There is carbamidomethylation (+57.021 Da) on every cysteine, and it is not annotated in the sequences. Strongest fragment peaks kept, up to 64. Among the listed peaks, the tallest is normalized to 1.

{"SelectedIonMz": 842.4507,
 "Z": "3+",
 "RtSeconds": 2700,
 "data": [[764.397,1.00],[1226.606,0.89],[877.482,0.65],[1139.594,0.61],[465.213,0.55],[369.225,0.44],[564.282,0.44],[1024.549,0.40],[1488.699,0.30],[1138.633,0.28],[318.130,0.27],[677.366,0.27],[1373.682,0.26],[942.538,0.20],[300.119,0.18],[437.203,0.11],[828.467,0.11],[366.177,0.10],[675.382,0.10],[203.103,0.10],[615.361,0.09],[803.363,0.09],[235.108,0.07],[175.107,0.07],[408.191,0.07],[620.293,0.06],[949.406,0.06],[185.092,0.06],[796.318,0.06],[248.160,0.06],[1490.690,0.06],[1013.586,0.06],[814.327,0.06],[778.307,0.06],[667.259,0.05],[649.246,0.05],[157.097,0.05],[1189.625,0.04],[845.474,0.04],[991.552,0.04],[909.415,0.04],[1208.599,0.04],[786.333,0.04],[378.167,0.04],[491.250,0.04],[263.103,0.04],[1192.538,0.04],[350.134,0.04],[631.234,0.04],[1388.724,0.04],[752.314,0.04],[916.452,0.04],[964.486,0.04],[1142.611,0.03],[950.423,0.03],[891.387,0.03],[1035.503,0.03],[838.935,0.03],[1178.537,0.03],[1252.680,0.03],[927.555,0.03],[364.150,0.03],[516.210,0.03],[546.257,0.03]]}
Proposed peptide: DLHVPIPAVAEMNPNVNVFVPPR (very strong, 99%)
Modified residues: none
Chemical formula: C115H181N31O31S
Calculated monoisotopic mass: 2524.3260 Da
Matched intensity: 20%
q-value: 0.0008
From protein: Immunoglobulin heavy constant mu (Ighm, P01872)
Taxon: Mus musculus
Annotation: {"b3": 366.177, "y3": 369.225, "y5": 615.361, "b6": 675.382, "y7": 828.467, "y8": 927.555, "b9": 942.538, "b10": 1013.586, "y9-NH3": 1024.549, "y10": 1138.633, "b11": 1142.611, "y11": 1252.680}

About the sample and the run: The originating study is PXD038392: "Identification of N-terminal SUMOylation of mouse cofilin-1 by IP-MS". Sampled organism(s): Mus musculus. Neuro-2a cells transfected (His-SUMO1 E95R or Myc-Naa60), denaturing lysis, anti-CFL1 immunoprecipitation, TFA elution, trypsin digestion; nano C18 60 min gradient on Q Exactive HF, DDA HCD, PEAKS search with QTGG remnant. The sample: strain: Neuro-2a; material: cells; time: 24 h post transfection; medium: DMEM high glucose with 10% FBS; extract: anti-cofilin-1 immunoprecipitate, trypsin digest. Protein cleavage by trypsin. Spectra from Q Exactive HF.